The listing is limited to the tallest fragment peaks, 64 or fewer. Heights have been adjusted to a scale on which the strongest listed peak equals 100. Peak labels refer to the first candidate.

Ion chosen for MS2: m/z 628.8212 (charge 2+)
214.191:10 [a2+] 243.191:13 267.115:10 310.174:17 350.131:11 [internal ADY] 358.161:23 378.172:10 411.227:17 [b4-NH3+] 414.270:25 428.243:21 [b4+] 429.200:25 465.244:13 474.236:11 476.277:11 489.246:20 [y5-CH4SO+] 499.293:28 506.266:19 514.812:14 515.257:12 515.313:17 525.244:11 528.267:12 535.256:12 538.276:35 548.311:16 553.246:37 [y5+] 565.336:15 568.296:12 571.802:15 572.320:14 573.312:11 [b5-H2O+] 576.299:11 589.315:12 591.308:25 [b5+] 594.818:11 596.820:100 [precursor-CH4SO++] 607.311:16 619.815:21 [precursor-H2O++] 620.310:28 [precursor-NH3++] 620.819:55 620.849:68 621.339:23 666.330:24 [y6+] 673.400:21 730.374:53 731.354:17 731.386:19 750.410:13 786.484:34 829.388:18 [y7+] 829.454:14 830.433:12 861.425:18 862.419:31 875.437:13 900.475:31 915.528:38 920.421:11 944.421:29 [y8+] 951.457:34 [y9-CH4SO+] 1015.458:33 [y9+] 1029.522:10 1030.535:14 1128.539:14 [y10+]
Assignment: KIADYIAMGM(ox)K (very low); or KIADYIAM(ox)GMK (very low); or KLADYIAM(ox)GMK (very low)
Precursor neutral mass: 1255.628 Da

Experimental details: Source organism: Flavobacterium sp. F52. Cultures harvested at mid-late growth, lysed by boiling in LDS buffer, single SDS-PAGE gel band excised, reduced/alkylated, trypsin digested; nanoLC-ESI-MS/MS on Orbitrap Fusion, 60 min gradient, 25 cm column; MaxQuant LFQ. Conditions of this sample: strain: DSM2064 (UW101); material: whole cells; medium: minimal A medium with xyloglucan. Peptides were generated by digestion with trypsin. MS used: Orbitrap Fusion.